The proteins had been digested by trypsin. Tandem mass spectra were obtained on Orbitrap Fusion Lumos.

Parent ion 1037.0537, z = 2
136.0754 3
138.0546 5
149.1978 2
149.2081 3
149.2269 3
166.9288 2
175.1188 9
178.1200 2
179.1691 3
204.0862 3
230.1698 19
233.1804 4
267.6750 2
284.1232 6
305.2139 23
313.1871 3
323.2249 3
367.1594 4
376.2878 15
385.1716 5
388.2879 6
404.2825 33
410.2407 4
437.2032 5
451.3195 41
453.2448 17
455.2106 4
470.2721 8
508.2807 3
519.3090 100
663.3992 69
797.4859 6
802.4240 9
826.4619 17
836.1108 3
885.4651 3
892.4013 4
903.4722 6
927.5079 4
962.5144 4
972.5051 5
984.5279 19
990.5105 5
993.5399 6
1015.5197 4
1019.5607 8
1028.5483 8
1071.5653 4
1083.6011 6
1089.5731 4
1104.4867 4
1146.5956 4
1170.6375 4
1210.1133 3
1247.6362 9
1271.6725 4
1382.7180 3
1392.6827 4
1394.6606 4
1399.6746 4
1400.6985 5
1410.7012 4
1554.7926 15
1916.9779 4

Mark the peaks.
451.3195 is y(1) +K(+304.21) | 663.3992 is y(3) +PD | 826.4619 is y(4) +Y | 927.5079 is y(5) +T | 984.5279 is y(6) +G | 1083.6011 is y(7) +V | 1170.6375 is y(8) +S | 1271.6725 is y(9) +T | 1554.7926 is y(12) +PGE | 404.2825 is b(1) +(+304.21)-V | 519.3090 is b(2) +D | 802.4240 is b(5) +PGE | 903.4722 is b(6) +T | 990.5105 is b(7) +S | 1089.5731 is b(8) +V | 1146.5956 is b(9) +G | 1247.6362 is b(10) +T | 1410.7012 is b(11) +Y | 1382.7180 is y(10)-H2O | 885.4651 is b(6)-H2O | 1071.5653 is b(8)-H2O | 1392.6827 is b(11)-H2O | 376.2878 is a(1) | 962.5144 is a(7) | 1028.5483 is precursor-NH3++ | 284.1232 is int(PGE) | 385.1716 is int(PGET) | 136.0754 is Y immonium | 305.2139 is whole tag

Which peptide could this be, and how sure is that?
(+304.21)-VDPGETSVGTYPDK(+304.21) 0.99

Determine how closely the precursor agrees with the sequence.
Theory gives m/z 1037.0534; the error is then +0.3 ppm.

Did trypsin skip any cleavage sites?
There are none.

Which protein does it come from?
Ankyrin repeat and LEM domain-containing protein 2 (Ankle2, Q6P1H6), residues 696 to 709.

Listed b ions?
b1, b2, b5, b6, b7, b8, b9, b10 and b11.